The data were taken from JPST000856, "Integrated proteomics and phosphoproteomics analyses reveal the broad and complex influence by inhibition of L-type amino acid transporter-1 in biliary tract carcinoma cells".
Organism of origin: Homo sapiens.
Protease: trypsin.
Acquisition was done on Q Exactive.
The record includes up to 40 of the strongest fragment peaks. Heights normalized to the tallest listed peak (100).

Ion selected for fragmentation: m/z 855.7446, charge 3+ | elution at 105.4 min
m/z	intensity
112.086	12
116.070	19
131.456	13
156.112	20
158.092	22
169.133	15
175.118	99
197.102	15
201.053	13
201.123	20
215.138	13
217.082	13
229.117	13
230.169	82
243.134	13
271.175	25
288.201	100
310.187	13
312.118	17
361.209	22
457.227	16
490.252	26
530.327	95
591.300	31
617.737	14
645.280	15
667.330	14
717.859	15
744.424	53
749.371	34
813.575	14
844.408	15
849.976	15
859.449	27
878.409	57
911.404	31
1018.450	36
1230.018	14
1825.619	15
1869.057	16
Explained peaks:
y1: 175.118
y2: 288.201
y4: 530.327
y6: 744.424
y7: 859.449
y14++: 844.408
b1: 361.209
b2: 490.252
b3: 591.300
b5: 749.371
b6: 878.409
b10++: 667.330
b14++: 911.404
b16++: 1018.450
y1-NH3: 158.092
y2-NH3: 271.175
int. DL-CO: 201.123
int. EL-CO: 215.138
int. SE: 217.082
int. DL: 229.117
int. EL: 243.134
int. VDLE: 457.227
immonium R-NH3: 112.086
tag ion: 230.169
Matches: {"(+229.16)-METASELGREEEDDVDLELR": "very strong, 99%"}
Formula: C102[13C]4H174N27[15N]O43S
Theoretical neutral mass: 2564.2115 Da
Explained intensity: 78%
Cleavages seen: 11 of 19
Protein match: Pre-mRNA-splicing factor SYF1 (XAB2, Q9HCS7)
Protein positions: 311-330
Precursor neutral mass: 2564.212 Da
Order not fixed by the main ion series: A4-S5, L7-E10, E11-D13, V15-D16, L17-E18